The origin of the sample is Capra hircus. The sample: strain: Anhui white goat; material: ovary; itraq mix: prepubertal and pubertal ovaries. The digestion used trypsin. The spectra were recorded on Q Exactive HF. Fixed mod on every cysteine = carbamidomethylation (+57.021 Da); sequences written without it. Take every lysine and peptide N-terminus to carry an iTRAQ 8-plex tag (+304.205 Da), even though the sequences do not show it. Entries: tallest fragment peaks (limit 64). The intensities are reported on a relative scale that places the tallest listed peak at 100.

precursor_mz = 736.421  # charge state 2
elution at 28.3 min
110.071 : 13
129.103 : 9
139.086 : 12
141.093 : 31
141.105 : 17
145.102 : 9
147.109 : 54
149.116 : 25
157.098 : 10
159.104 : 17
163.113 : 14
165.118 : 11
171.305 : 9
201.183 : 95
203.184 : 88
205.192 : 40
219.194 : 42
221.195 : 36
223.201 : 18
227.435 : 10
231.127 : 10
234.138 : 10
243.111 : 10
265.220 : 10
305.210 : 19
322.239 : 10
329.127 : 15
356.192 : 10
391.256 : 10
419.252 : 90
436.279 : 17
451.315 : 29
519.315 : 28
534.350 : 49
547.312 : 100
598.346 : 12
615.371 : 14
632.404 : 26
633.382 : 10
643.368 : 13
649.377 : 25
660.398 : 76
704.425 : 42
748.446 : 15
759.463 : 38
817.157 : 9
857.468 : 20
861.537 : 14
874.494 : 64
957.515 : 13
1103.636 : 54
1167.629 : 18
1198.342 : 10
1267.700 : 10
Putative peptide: NQLVDM(ox)K
Match confidence: 98%
Mods: oxidation on M6
Elemental formula: C49[13C]14H110N16[15N]2O19S
Order not fixed by the main ion series: none
Ions assigned: 305.210 (cleaved tag), 391.256 (a1), 419.252 (b1), 451.315 (y1), 519.315 (a2), 534.350 (y2-CH4SO), 547.312 (b2), 598.346 (y2), 632.404 (a3), 643.368 (b3-NH3), 649.377 (y3-CH4SO), 660.398 (b3), 704.425 (precursor-CH4SO++), 748.446 (y4-CH4SO), 759.463 (b4), 857.468 (b5-NH3), 874.494 (b5)